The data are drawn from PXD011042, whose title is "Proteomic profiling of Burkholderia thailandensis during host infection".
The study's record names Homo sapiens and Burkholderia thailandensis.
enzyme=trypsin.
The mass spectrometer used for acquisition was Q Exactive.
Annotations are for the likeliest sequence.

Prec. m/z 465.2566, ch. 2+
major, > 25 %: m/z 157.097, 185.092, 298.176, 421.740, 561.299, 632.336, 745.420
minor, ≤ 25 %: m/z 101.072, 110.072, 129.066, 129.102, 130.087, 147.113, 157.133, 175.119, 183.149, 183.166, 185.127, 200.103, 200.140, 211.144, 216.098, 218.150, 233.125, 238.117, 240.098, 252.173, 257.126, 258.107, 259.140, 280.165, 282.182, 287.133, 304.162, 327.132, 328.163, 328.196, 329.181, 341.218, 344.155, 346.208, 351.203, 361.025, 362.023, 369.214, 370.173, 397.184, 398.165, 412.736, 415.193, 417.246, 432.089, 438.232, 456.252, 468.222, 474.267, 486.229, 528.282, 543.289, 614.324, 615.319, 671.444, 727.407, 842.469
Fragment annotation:
147.113 y1 +K
218.150 y2 +A
346.208 y3 +Q
417.246 y4 +A
474.267 y5 +G
561.299 y6 +S
632.336 y7 +A
745.420 y8 +L
842.469 y9 +P
421.740 y9^2+
185.092 b2 +SP
298.176 b3 +L
369.214 b4 +A
129.102 y1-18
130.087 y1-17
200.140 y2-18
328.196 y3-18
329.181 y3-17
543.289 y6-18
614.324 y7-18
727.407 y8-18
412.736 y9-18^2+
280.165 b3-18
351.203 b4-18
438.232 b5-18
157.097 a2
341.218 a4
129.066 internal-GA
157.133 internal-LA-28
183.149 internal-PL-28
185.127 internal-LA
200.103 internal-AQ
211.144 internal-PL
216.098 internal-ASG
257.126 internal-GAQ
282.182 internal-PLA
287.133 internal-ASGA
328.163 internal-GAQA
344.155 internal-SGAQ
101.072 Imm-Q
Hits: {"SPLASGAQAK": "99%"}
Modifications: none
Elemental formula: C39H68N12O14
Explained intensity: 91%
Neutral mass: 928.499 Da